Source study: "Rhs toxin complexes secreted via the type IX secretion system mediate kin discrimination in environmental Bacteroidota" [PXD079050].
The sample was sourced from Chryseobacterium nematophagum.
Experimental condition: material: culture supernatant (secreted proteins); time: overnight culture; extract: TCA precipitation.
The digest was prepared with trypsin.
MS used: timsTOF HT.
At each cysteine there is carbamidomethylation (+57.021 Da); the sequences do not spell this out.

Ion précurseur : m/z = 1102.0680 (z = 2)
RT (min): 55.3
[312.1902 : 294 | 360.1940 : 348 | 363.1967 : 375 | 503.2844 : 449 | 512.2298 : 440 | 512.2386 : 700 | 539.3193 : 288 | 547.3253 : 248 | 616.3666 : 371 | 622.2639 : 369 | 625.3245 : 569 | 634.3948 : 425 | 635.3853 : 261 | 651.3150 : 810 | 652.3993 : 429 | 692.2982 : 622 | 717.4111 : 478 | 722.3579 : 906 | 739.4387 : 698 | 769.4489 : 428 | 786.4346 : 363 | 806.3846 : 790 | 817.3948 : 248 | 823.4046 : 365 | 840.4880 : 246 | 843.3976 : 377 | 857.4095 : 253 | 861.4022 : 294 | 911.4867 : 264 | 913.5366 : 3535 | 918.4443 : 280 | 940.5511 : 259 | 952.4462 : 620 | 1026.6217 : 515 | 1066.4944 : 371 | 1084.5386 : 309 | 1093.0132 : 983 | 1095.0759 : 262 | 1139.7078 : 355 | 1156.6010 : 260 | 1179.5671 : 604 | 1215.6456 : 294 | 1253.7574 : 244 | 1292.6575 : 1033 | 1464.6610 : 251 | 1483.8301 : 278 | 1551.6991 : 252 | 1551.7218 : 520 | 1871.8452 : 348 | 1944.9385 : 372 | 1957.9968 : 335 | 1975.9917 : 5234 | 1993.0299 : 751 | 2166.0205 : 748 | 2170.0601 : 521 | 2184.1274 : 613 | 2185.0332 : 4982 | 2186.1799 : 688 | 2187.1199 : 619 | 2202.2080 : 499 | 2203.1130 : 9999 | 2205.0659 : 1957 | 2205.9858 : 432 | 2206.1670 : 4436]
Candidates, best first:
1) NLPLTLSGDFNLTDDTEPIK: fairly high
Formula: C97H155N23O35
Precursor mass error: +7.2 ppm
Intensity explained: 34%
Bond coverage: 7 of 19
Measured neutral mass: 2202.121 Da
Order taken from the database: N1-L2, P3-T5, G8-D9, F10-L12, D14-K20
Matched peaks:
y7: 817.3948
y8: 918.4443
y14: 1551.7218
y18: 1975.9917
b5: 539.3193
b6: 652.3993
b7: 739.4387
b9: 911.4867
y18-H2O: 1957.9968
b6-H2O: 634.3948
b6-NH3: 635.3853
precursor: 2203.1130